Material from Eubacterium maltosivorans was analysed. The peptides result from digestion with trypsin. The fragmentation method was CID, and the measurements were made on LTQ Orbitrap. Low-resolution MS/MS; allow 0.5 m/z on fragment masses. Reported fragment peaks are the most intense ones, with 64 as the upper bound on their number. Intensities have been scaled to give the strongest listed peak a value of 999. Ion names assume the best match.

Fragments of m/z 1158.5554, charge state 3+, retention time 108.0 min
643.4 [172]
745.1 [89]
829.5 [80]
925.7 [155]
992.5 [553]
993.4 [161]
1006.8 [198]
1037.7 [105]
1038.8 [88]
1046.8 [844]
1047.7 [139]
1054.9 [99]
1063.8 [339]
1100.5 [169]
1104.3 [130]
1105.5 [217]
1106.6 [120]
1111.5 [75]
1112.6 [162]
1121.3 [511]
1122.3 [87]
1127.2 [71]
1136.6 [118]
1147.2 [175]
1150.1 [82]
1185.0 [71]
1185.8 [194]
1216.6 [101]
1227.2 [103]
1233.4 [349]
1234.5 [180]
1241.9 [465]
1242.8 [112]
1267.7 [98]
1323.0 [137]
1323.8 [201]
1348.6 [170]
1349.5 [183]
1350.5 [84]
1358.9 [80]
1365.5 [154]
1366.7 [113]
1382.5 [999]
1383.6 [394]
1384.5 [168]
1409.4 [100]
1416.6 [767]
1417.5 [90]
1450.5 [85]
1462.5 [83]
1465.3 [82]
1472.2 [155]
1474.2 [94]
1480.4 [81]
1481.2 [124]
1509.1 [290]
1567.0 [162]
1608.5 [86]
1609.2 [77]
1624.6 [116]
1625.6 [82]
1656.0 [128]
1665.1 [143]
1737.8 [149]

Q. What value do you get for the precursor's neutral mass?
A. 3472.644 Da, from (m/z − 1.00728) × 3.

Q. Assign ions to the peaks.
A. 643.4 = y6, 829.5 = y8, 925.7 = b17²⁺, 992.5 = y9, 993.4 = y9+i, 1046.8 = y18²⁺, 1063.8 = b19²⁺, 1104.3 = y19²⁺, 1105.5 = y10, 1106.6 = y10+i, 1121.3 = b20²⁺, 1185.0 = b21²⁺, 1233.4 = y11, 1234.5 = y11+i, 1241.9 = b22²⁺, 1323.0 = b23²⁺, 1348.6 = y12, 1349.5 = b24-H2O²⁺, 1358.9 = b24²⁺, 1382.5 = b13, 1383.6 = b13+i, 1409.4 = y24²⁺, 1416.6 = b25²⁺, 1474.2 = y25²⁺, 1480.4 = b26²⁺, 1509.1 = y26²⁺ or b27²⁺, 1608.5 = b15, 1624.6 = y14, 1625.6 = y14+i, 1737.8 = y15

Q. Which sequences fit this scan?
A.
* SALANAENNHNMDPEKLYIDQIYADQGPTLK | 99%

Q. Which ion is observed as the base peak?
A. The signal at m/z 1382.5 is annotated b13: the first 13 residues (SALANAENNHNMD), charge 1+.

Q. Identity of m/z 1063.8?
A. The signal at m/z 1063.8 corresponds to b19²⁺, namely the first 19 residues (SALANAENNHNMDPEKLYI), charge 2+.

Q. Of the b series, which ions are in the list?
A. b13, b15, b17, b19, b20, b21, b22, b23, b24, b25 and b26.

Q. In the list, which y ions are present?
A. y6, y8, y9, y10, y11, y12, y14, y15, y18, y19, y24 and y25.